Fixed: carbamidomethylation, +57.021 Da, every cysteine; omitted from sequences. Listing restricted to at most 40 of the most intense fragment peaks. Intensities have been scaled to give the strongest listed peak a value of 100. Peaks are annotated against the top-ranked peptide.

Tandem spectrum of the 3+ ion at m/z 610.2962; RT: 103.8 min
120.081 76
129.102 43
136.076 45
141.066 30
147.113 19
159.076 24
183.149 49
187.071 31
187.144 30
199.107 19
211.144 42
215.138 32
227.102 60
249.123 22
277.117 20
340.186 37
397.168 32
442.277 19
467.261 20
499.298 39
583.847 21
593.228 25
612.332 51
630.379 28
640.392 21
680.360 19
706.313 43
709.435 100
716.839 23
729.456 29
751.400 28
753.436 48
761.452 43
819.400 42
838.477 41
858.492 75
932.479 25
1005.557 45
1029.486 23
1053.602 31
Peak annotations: y1 +K = 147.113, y5 = 680.360, y6 +A = 751.400, y8 +DY = 1029.486, y12^2 = 716.839, b2 +AD = 187.071, y1-H2O = 129.102, a2 = 159.076, imm(F) = 120.081, imm(Y) = 136.076
Candidate: ADPLGQAFDYAEEFKK
P(correct): 0.90
Modified residues: none
Elemental formula: C84H121N19O27
Monoisotopic mass: 1827.8679 Da
Mass error: -0.6 ppm
Order taken from the database: A1-D2, P3-L4, G5-F8, D9-Y10, E12-K15
Probable second peptide in the scan: NPDEHIILPEIISKEPLGPAVR (4+), giving y4 = 442.277, y5 = 499.298, b5 = 593.228, b6 = 706.313, y7 = 709.435, b7 = 819.400, y8 = 838.477, b8 = 932.479, y10 = 1053.602

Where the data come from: Cleavage enzyme: trypsin. The measurements used Orbitrap Exploris 480 as the mass spectrometer and HCD for fragmentation.